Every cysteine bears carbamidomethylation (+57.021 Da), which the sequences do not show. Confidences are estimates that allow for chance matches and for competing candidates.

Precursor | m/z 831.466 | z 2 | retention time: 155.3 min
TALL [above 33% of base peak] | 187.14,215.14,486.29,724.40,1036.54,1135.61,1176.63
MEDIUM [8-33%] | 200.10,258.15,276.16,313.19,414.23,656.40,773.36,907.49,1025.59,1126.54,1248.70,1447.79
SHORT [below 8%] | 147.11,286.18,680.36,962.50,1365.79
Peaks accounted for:
* 486.29 = y4
* 187.14 = a2
* 215.14 = b2
* 1135.61 = y10
* 724.40 = y13^2
* 1176.63 = b11
* 1036.54 = y9
* 414.23 = b4
* 1248.70 = y11
* 200.10 = internal AQ
* 276.16 = y2
* 656.40 = y6
* 258.15 = y2-18
* 1447.79 = y13
* 313.19 = internal IAQ
* 907.49 = y8
* 680.36 = y12-17^2
* 147.11 = y1
* 286.18 = b3
Possible peptides: {"TIAQLVENHGLPIEK": "99%"}
Elemental formula: C74H124N20O23; Intensity explained: 93%; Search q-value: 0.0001; From protein: Proline--tRNA ligase (proS, Q88NK2); Residues: 262-276; Organism: Pseudomonas putida; Order not shown by the fragments: T1-I2, N8-H9, G10-L11, P12-I13

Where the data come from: This one is from Pseudomonas putida KT2440. Recorded for this sample: strain: PaW85 (KT2440 isogenic); material: whole cells; genotype: truA deletion; medium: M9 glucose + casamino acids; time: mid-log phase. The digesting enzyme was trypsin. What were the spectra measured on? LTQ Orbitrap XL.